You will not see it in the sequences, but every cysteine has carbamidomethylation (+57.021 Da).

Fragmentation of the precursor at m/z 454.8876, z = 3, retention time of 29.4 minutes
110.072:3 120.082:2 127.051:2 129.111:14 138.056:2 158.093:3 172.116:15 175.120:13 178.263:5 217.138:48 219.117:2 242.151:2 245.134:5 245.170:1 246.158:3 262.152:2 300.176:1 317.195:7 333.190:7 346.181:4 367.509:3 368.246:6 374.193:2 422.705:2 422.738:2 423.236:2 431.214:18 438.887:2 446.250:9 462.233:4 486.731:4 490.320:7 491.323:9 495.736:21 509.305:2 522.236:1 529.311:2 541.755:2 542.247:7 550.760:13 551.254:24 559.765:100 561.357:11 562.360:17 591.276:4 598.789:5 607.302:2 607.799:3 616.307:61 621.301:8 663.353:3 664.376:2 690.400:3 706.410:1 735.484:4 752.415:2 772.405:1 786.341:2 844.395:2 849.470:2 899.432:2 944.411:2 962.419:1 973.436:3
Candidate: MLQENREEASR
Match confidence: near certain, 99%
Alternatives: -
Monoisotopic mass: 1361.6358 Da
Intensity explained: 67%
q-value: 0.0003
Organism: Rhizobium etli
Neutral mass: 1361.641 Da
Labelled peaks: 559.765 (y(9)++) | 616.307 (y(10)++) | 217.138 (a(2)) | 551.254 (b(9)++) | 495.736 (y(8)++) | 431.214 (y(7)++) | 550.760 (y(9)-H2O++) | 175.120 (y(1)) | 333.190 (y(3)) | 542.247 (b(9)-H2O++) | 245.134 (b(2)) | 462.233 (y(4)) | 591.276 (y(5)) | 486.731 (y(8)-H2O++) | 158.093 (y(1)-NH3) | 973.436 (y(8)-NH3) | 607.799 (y(10)-NH3++) | 242.151 (internal-LQ) | 844.395 (y(7)-NH3) | 607.302 (y(10)-H2O++) | 262.152 (y(2)) | 422.705 (y(7)-NH3++) | 374.193 (y(6)++)

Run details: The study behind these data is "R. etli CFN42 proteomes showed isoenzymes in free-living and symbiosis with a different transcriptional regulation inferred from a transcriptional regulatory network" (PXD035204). Sample source (organism): Rhizobium etli CFN 42. Sample details: strain: CFN42; material: bacteroids from root nodules; setting: symbiosis with Phaseolus vulgaris; time: 18 days post-inoculation. The sample was digested using trypsin. Setup: LTQ, HCD.